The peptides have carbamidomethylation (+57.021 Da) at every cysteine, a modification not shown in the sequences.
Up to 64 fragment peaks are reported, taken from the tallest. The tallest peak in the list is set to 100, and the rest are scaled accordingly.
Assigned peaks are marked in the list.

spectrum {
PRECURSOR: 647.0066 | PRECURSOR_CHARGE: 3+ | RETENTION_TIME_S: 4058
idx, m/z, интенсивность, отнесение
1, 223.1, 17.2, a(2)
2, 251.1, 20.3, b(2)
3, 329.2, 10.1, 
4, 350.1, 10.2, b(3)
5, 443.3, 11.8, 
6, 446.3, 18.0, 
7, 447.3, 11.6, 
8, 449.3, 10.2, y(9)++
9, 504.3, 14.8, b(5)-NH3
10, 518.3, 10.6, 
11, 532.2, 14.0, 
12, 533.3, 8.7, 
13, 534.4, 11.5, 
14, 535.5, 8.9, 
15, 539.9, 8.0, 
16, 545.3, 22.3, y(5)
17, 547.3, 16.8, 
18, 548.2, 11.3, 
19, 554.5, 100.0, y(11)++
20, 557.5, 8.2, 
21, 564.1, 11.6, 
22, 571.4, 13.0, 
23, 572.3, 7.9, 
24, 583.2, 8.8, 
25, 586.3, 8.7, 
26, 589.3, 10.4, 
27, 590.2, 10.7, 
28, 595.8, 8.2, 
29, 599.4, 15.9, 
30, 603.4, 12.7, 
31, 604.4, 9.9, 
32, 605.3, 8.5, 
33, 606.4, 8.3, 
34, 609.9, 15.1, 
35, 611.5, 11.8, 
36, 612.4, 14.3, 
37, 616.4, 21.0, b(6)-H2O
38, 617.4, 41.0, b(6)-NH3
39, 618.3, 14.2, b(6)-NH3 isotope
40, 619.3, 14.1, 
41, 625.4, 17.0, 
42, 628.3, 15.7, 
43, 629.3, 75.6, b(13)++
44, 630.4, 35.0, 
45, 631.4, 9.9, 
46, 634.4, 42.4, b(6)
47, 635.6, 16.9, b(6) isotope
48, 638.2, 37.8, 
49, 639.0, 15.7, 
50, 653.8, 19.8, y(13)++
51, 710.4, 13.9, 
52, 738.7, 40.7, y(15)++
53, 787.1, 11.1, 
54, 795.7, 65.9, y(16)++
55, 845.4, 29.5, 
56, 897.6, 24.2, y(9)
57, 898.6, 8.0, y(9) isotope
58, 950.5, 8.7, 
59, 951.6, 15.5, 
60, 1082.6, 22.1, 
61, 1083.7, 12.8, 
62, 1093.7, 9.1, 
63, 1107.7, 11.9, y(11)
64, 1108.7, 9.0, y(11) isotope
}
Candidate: SYVNGIPTPLGGTHEAGLR
Estimated probability: 0.99
Precursor error: +1.1 ppm
Share of listed intensity explained: 50%
From protein: DNA topoisomerase (ATP-hydrolyzing) (MXAN_2483, Q1D9H0)
Protein positions: 276-294
Taxon: Myxococcus xanthus
Order not fixed by the main ion series: S1-Y2, G5-I6, P7-T8, P9-L10, G11-T13, E15-R19

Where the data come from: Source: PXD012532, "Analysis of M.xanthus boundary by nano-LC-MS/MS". The sample was sourced from Myxococcus xanthus DK 1622. The sample: strain: DK1622; material: colony cells from interaction zone; medium: CTT agar (1.5%); pairing: wild type with wild type (non-boundary); genotype: wild type. The proteins had been digested by trypsin. Instrument and fragmentation method: LTQ Orbitrap Velos, CID. Low-resolution MS/MS; allow 0.5 m/z on fragment masses.